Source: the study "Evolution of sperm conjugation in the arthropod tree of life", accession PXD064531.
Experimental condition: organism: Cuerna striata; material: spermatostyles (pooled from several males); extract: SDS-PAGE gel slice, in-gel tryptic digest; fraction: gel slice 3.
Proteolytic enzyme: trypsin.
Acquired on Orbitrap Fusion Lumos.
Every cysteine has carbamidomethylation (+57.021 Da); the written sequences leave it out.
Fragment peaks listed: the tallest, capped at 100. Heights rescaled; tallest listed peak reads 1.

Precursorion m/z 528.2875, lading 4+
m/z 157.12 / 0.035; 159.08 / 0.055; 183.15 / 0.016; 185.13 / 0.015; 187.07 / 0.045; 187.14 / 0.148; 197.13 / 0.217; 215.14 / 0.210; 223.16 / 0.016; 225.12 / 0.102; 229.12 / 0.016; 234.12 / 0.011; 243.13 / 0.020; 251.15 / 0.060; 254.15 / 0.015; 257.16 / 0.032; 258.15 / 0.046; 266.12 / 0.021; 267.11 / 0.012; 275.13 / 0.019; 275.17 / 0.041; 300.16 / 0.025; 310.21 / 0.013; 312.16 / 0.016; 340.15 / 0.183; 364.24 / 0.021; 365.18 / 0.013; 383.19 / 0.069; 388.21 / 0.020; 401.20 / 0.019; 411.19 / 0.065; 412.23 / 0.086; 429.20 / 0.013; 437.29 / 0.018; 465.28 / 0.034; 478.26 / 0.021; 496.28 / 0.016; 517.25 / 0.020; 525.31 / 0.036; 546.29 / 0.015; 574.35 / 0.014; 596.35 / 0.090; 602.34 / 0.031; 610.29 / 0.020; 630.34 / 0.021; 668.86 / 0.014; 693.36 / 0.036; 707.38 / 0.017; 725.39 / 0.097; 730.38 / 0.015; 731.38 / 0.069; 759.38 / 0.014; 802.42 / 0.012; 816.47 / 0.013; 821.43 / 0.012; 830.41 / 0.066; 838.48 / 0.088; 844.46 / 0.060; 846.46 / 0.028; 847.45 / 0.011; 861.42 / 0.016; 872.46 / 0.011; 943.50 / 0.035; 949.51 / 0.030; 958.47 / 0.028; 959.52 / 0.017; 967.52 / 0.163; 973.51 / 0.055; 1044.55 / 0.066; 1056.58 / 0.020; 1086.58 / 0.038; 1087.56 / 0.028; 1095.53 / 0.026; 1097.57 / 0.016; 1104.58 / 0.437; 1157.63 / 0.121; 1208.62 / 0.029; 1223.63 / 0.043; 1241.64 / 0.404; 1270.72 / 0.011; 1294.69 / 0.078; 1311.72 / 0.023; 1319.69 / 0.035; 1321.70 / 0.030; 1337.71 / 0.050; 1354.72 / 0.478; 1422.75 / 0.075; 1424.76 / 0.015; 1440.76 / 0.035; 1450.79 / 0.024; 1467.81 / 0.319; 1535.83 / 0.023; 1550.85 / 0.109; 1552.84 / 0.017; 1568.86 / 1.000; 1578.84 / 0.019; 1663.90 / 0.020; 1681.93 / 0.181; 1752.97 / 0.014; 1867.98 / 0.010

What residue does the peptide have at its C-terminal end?
K (lysine).

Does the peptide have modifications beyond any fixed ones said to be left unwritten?
No.

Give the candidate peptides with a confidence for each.
ELDAITILHHELEALHQK, probability 0.99

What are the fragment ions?
159.08 (internal DA-CO), 185.13 (internal AI), 187.07 (internal DA), 215.14 (a2), 223.16 (internal LH-CO), 225.12 (b2-H2O), 229.12 (internal LD), 243.13 (b2), 251.15 (internal LH), 257.16 (y2-H2O), 258.15 (y2-NH3), 266.12 (internal HQ), 267.11 (internal HE), 275.13 (internal HH), 275.17 (y2), 300.16 (internal LDA), 340.15 (b3-H2O), 364.24 (internal ILH), 388.21 (internal LHH), 401.20 (a4), 411.19 (b4-H2O), 412.23 (y3), 429.20 (b4), 465.28 (internal TILH), 517.25 (internal LHHE), 525.31 (y4), 596.35 (y5), 668.86 (y11-H2O^2), 707.38 (y6-H2O), 725.39 (y6), 838.48 (y7), 949.51 (y8-H2O), 967.52 (y8), 973.51 (b17-H2O^2), 1086.58 (y9-H2O), 1087.56 (y9-NH3), 1104.58 (y9), 1223.63 (y10-H2O), 1241.64 (y10), 1337.71 (y11-NH3), 1354.72 (y11), 1450.79 (y12-NH3), 1467.81 (y12), 1550.85 (y13-H2O), 1568.86 (y13), 1681.93 (y14), 1752.97 (y15)